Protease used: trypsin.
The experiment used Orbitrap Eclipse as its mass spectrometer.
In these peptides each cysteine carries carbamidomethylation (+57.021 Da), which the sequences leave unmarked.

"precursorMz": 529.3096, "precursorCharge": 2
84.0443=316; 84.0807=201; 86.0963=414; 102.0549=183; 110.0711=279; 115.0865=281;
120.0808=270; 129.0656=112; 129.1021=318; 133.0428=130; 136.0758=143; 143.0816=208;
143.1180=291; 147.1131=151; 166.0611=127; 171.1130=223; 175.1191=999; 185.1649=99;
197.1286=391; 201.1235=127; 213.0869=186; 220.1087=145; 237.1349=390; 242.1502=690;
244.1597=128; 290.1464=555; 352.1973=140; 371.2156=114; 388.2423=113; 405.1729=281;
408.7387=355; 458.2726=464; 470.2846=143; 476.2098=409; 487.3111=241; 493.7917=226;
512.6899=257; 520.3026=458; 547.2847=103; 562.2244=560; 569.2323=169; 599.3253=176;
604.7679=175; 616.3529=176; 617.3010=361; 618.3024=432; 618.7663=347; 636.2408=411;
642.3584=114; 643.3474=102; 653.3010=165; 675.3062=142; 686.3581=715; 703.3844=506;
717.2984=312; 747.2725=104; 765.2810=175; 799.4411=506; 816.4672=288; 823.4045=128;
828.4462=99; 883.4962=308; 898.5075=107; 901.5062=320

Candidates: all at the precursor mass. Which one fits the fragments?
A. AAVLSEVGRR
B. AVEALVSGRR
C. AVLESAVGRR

Candidate A. Matched b and y ions by option: 13 for A, 5 for B and 6 for C.

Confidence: 0.99
Peak identities:
* 84.0443 = immonium E-18
* 86.0963 = immonium L/I
* 102.0549 = immonium E
* 115.0865 = a2
* 143.0816 = b2
* 143.1180 = int. AV-28
* 171.1130 = int. AV
* 175.1191 = y1
* 201.1235 = int. LS
* 242.1502 = b3
* 352.1973 = y6^2
* 371.2156 = y3-17
* 388.2423 = y3
* 408.7387 = y7^2
* 458.2726 = y8^2
* 470.2846 = y4-17
* 487.3111 = y4
* 493.7917 = y9^2
* 520.3026 = parent-18^2
* 599.3253 = y5-17
* 616.3529 = y5
* 686.3581 = y6-17
* 703.3844 = y6
* 799.4411 = y7-17
* 816.4672 = y7
* 883.4962 = b9
* 898.5075 = y8-17